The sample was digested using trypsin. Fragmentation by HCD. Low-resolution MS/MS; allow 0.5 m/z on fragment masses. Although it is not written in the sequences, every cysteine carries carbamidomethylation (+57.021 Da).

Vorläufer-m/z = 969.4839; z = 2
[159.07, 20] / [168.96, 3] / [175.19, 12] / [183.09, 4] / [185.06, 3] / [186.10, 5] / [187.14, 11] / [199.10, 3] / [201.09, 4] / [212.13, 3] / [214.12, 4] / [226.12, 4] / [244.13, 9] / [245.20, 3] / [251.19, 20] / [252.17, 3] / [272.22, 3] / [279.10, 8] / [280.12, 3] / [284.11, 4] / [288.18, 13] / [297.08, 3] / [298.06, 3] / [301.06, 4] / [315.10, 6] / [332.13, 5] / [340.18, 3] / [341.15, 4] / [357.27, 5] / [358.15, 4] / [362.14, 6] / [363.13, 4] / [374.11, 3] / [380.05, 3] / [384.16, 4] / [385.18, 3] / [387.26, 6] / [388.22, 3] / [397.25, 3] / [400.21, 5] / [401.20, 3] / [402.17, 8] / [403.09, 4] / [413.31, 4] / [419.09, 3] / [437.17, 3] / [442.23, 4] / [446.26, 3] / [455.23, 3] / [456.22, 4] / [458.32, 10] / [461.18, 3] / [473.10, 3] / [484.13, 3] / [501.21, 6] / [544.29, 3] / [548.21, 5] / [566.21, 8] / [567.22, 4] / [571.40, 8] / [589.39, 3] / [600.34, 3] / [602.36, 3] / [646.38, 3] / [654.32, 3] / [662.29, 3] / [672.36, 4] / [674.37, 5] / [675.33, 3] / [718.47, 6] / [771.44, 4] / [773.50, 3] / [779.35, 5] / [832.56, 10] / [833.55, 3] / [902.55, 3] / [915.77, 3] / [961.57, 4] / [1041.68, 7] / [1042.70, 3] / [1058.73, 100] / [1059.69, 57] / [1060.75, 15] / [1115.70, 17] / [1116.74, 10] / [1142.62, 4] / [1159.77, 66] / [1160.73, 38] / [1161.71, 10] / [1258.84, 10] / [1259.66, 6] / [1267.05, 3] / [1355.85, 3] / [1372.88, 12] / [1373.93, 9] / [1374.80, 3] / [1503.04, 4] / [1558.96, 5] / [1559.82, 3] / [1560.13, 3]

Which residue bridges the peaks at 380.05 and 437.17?
Gap of 57.12 observed, consistent with residue mass 57.02 for glycine (G).

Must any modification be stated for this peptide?
No, none to report.

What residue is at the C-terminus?
R = arginine.

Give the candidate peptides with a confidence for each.
DYTGENVTPENFLAVLR
P(correct): 0.99
Other contenders: none found

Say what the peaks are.
175.19 y1, 251.19 a2, 279.10 b2, 288.18 y2, 362.14 b3-H2O, 380.05 b3, 387.26 y3, 419.09 b4-H2O, 437.17 b4, 458.32 y4, 548.21 b5-H2O, 566.21 b5, 567.22 b5 M+1, 571.40 y5, 662.29 b6-H2O, 718.47 y6, 779.35 b7, 832.56 y7, 833.55 y7 M+1, 961.57 y8, 1041.68 y9-NH3, 1042.70 y9-NH3 M+1, 1058.73 y9, 1059.69 y9 M+1, 1142.62 y10-NH3, 1159.77 y10, 1160.73 y10 M+1, 1258.84 y11, 1259.66 y11 M+1, 1355.85 y12-NH3, 1372.88 y12, 1373.93 y12 M+1, 1558.96 y14, 1559.82 y14 M+1

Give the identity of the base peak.
The peak at m/z 1058.73 is assigned to y9, which represents the last 9 residues (PENFLAVLR), charge 1+.

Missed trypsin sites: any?
No missed cleavages.